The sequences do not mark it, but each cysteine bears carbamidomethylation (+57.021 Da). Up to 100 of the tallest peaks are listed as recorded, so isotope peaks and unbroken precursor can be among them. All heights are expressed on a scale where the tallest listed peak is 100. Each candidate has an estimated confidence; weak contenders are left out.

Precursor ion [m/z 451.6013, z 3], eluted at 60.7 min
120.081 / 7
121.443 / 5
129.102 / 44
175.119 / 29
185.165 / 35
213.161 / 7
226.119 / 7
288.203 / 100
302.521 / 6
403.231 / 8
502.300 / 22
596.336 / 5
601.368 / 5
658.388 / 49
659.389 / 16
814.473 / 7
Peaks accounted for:
175.119 → y_1+
185.165 → a_2+
213.161 → b_2+
226.119 → internal GPA
288.203 → y_2+
403.231 → y_3+
502.300 → y_4+
596.336 → b_7+
601.368 → y_5+
658.388 → y_6+
659.389 → y_6+ M+1
814.473 → y_8+
Best candidate: LVTGPAGVGVVDIR (firm)
Elemental formula: C60H105N17O18; Calculated monoisotopic mass: 1351.7823 Da; Mass error: -0.2 ppm; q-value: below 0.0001

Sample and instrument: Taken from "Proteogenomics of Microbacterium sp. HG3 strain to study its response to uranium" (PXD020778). The sample analysed here came from Microbacterium sp. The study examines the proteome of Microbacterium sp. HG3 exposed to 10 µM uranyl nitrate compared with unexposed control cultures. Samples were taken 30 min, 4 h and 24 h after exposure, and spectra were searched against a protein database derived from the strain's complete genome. The sample: strain: HG3. Proteins were proteolysed with trypsin. Note that the instrument was Q Exactive HF.